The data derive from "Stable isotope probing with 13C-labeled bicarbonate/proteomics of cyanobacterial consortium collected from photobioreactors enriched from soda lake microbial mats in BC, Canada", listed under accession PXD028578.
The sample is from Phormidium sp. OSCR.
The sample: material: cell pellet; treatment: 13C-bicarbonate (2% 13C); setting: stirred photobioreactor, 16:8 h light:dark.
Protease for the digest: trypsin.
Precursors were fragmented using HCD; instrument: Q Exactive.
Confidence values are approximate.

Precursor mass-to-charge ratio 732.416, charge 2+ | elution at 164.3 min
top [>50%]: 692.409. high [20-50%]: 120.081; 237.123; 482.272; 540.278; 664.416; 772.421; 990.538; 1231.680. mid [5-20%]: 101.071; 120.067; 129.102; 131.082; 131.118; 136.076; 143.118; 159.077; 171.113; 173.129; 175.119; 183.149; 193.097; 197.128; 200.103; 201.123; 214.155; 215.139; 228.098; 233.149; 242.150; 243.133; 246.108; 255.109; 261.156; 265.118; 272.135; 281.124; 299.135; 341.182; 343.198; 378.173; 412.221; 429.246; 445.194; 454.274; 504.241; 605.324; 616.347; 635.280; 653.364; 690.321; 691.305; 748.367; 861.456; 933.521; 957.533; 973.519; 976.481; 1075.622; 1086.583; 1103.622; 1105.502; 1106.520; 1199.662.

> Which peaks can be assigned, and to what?
120.067 y1, 233.149 y2, 772.421 y8, 272.135 b2, 482.272 b4, 692.409 b6, 933.521 b9, 990.538 b10, 1103.622 b11, 1231.680 b12, 616.347 b12^2+, 215.139 y2-H2O, 343.198 y3-H2O, 255.109 b2-NH3, 973.519 b10-NH3, 454.274 a4, 664.416 a6, 1075.622 a11, 299.135 int PGSG, 412.221 int PGSGL, 540.278 int PGSGLQ, 101.071 immonium Q

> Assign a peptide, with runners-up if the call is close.
DRPIPIPGSGLQIT 0.99